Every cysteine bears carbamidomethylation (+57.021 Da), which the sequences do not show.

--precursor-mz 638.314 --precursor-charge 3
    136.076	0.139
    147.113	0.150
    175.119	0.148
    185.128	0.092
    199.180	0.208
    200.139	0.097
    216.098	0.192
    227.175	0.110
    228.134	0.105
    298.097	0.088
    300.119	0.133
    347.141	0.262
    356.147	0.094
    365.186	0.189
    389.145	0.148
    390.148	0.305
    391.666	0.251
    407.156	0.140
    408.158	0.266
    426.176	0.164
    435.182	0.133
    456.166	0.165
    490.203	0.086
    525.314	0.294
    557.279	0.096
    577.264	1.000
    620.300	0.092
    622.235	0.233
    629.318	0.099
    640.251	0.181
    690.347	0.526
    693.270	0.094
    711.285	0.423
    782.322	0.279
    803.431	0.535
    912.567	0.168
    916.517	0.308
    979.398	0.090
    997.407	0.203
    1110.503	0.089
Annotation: 577.264 = y5; 803.431 = y7; 690.347 = y6; 711.285 = b7; 916.517 = y8; 782.322 = b8; 347.141 = b7-H2O++; 391.666 = b8++; 622.235 = b6-H2O; 199.180 = int. LI-CO; 997.407 = b10; 216.098 = int. SQ; 365.186 = y3; 640.251 = b6; 456.166 = b4; 426.176 = b9-H2O++; 147.113 = y1; 435.182 = b9++; 300.119 = int. PDS; 227.175 = int. LI; 693.270 = b7-H2O; 356.147 = b7++; 979.398 = b10-H2O; 1110.503 = b11; 298.097 = b2; 490.203 = b10-H2O++
Candidate: HCASPSAASQLILPDSMK
Confidence: 99%
Alternatives: none close
Molecular formula: C80H133N23O27S2; Monoisotopic mass: 1911.9183 Da; Explained intensity: 74%; Cleavages seen: 12 of 17; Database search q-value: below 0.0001; Protein match: SEC24 homolog D, COPII coat complex component (Sec24d, Q6NXL1); Organism: Mus musculus; Neutral mass: 1911.920 Da

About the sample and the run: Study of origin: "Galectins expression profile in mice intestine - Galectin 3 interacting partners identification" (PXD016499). Sample species: Mus musculus. Conditions of this sample: strain: C57BL/6; material: jejunum enterocytes. Proteolysis was carried out with trypsin. For these spectra the fragmentation method was HCD.